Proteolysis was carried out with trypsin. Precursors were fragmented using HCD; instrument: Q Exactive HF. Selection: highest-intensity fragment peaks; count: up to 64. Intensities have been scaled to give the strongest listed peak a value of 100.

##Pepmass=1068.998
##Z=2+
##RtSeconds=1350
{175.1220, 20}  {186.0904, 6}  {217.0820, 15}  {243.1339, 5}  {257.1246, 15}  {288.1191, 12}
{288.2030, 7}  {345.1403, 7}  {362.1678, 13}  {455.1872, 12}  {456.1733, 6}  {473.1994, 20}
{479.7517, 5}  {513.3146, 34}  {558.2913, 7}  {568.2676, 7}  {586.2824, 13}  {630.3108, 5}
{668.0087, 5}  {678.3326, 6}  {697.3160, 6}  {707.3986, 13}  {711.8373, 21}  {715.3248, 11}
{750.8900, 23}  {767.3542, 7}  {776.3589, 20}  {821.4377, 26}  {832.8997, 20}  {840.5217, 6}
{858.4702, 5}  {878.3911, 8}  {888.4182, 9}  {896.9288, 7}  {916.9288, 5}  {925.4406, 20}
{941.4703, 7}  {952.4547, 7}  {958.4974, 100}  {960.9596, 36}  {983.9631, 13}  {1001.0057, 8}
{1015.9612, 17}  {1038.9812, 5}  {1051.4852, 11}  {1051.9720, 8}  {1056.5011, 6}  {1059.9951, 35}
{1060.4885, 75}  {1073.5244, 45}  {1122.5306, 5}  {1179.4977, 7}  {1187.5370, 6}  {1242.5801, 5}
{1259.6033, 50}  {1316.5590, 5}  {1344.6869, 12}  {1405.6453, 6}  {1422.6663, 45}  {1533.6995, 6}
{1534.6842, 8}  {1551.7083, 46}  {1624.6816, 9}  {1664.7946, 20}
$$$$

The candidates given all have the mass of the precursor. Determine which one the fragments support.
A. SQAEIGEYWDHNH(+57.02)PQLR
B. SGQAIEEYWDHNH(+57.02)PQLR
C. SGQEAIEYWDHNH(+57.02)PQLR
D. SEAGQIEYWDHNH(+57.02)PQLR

Choice D (SEAGQIEYWDHNH(+57.02)PQLR). In terms of matched b and y ions, the counts are 19 for A, 19 for B, 22 for C and 27 for D.

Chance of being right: 90%
Explained peaks: 958.4974 (y7) | 1060.4885 (precursor-NH3²⁺) | 1259.6033 (y9) | 1551.7083 (y11) | 1073.5244 (y8) | 1422.6663 (y10) | 960.9596 (y15²⁺) | 1059.9951 (precursor-H2O²⁺) | 513.3146 (y4) | 821.4377 (y6) | 711.8373 (y10²⁺) | 473.1994 (b5) | 832.8997 (y12²⁺) | 925.4406 (y14²⁺) | 1664.7946 (y12) | 776.3589 (y11²⁺) | 217.0820 (b2) | 257.1246 (internal-AGQ) | 707.3986 (y5) | 586.2824 (b6) | 455.1872 (b5-H2O) | 288.1191 (b3) | 715.3248 (b7) | 1624.6816 (b13) | 888.4182 (y13-NH3²⁺) | 1534.6842 (y11-NH3) | 878.3911 (b8) | 952.4547 (y15-NH3²⁺) | 1179.4977 (b10) | 345.1403 (b4) | 941.4703 (y7-NH3) | 767.3542 (y11-H2O²⁺) | 568.2676 (b6-H2O) | 288.2030 (y2) | 896.9288 (y13²⁺) | 558.2913 (a6) | 1533.6995 (y11-H2O) | 1056.5011 (y8-NH3) | 1405.6453 (y10-NH3) | 456.1733 (b5-NH3) | 697.3160 (b7-H2O) | 630.3108 (y9²⁺) | 1316.5590 (b11) | 1242.5801 (y9-NH3) | 243.1339 (internal-IE) | 916.9288 (y14-NH3²⁺)